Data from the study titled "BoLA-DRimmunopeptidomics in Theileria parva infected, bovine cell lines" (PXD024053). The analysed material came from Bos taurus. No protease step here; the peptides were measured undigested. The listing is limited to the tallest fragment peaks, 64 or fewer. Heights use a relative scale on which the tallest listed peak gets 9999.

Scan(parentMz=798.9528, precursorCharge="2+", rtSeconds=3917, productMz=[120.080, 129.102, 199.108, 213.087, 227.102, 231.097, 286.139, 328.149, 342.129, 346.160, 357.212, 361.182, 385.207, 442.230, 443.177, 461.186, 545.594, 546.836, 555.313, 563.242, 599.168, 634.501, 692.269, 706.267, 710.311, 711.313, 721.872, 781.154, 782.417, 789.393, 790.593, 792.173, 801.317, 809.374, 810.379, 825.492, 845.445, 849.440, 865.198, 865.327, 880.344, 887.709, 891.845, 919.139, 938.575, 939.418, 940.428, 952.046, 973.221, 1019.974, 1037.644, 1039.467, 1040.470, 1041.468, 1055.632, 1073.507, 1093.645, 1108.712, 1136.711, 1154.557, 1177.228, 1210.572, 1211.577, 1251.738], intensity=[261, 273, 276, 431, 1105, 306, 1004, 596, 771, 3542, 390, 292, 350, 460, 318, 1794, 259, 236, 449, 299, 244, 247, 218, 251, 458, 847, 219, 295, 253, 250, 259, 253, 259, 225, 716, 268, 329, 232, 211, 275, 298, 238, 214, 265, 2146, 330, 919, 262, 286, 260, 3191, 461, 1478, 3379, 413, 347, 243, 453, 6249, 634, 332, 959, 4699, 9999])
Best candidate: AALNSVRLLVVDPET
Confidence: 0.90
Modified residues: none; Chemical formula: C70H121N19O23; Share of listed intensity explained: 54%; Bonds covered: 5 of 14; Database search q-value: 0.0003; Source protein: Na(+)/H(+) exchange regulatory cofactor NHE-RF1 (NHERF1, Q3SZK8); Protein's organism: Bos taurus; Measured neutral mass: 1595.891 Da
Explained peaks: 199.108 int PE-CO, 213.087 int DP, 227.102 int PE, 231.097 y2-H2O, 328.149 y3-H2O, 342.129 int DPE, 346.160 y3, 443.177 y4-H2O, 461.186 y4, 825.492 b8, 938.575 b9, 1037.644 b10, 1108.712 a11, 1136.711 b11, 1251.738 b12
Likely co-fragmented peptide: LGDVGITEVFSDRAD, 2+, precursor 797.40. Ions: 286.139 b3, 361.182 y3, 385.207 b4, 442.230 b5, 555.313 b6, 563.242 y5, 710.311 y6, 809.374 y7, 1039.467 y9